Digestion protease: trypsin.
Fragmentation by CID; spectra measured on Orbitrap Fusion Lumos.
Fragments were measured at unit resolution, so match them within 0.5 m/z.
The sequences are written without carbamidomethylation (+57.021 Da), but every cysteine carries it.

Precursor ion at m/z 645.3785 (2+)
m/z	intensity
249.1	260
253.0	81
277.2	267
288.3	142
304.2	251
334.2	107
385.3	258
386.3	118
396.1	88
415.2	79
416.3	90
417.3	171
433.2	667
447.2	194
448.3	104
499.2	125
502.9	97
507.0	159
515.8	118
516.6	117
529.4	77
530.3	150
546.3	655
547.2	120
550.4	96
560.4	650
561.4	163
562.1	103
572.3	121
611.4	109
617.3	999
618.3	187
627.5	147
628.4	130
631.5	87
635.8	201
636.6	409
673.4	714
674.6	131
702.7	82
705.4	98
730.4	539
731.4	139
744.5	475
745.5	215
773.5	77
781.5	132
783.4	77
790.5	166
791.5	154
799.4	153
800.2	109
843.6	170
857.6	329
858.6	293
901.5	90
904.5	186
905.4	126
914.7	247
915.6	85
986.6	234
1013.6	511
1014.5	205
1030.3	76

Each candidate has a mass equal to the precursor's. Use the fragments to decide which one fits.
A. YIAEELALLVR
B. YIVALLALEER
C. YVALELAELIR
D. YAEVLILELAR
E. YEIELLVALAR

B fits best. Matched fragment ions of the b and y series: 4 for A, 16 for B, 5 for C, 0 for D and 2 for E.

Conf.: 99%
Peaks accounted for: y(5) at 617.3 | b(6) at 673.4 | y(3) at 433.2 | y(4) at 546.3 | b(5) at 560.4 | y(6) at 730.4 | y(9) at 1013.6 | b(7) at 744.5 | parent-H2O++ at 636.6 | b(8) at 857.6 | b(2) at 277.2 | a(2) at 249.1 | y(2) at 304.2 | y(8) at 914.7 | b(9) at 986.6 | b(7) iso1 at 745.5 | y(9) iso1 at 1014.5 | b(4) at 447.2 | y(5) iso1 at 618.3 | y(7) at 843.6 | b(5) iso1 at 561.4 | y(6) iso1 at 731.4 | b(6) iso1 at 674.6 | y(4) iso1 at 547.2 | y(3)-NH3 at 416.3 | y(8) iso1 at 915.6 | y(3)-H2O at 415.2 | y(4)-NH3 at 529.4